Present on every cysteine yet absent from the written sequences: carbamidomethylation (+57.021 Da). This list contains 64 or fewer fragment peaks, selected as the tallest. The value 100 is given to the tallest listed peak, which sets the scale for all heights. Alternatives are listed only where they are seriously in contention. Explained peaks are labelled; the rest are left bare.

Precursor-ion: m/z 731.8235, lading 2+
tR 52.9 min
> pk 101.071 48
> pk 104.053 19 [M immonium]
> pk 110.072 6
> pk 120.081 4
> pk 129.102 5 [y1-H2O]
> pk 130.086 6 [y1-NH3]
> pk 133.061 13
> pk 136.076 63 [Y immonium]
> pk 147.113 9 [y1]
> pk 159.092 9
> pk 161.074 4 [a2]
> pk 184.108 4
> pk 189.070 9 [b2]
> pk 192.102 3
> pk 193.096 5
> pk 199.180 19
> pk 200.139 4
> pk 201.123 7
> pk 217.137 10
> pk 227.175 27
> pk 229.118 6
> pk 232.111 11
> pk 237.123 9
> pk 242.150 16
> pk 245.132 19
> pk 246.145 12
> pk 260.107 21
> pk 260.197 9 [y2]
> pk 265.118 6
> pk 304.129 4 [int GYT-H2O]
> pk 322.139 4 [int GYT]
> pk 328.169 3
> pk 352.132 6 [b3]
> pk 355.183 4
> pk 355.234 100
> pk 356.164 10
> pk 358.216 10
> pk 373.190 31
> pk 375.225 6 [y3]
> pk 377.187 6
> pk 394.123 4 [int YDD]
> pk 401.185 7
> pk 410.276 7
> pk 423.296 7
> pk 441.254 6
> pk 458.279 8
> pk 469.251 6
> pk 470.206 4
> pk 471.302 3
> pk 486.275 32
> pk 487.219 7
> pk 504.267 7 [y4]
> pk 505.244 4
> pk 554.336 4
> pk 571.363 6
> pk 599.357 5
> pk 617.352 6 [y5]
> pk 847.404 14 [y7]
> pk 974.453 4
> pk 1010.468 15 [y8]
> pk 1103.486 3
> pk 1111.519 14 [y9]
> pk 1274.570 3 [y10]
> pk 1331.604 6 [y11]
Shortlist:
* MGYTYDDIEDLK | almost certain
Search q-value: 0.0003
Species: Bacillus amyloliquefaciens
Residues the ladder does not order: none

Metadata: Origin (species): Bacillus amyloliquefaciens. Conditions of this sample: strain: Ba168 (CGMCC 6462); material: culture supernatant proteins; medium: inorganic nitrogen medium (glucose, ammonium sulfate); time: 72 h; extract: ammonium sulfate precipitate, tryptic digest. The digestion used trypsin. These spectra were measured on Q Exactive.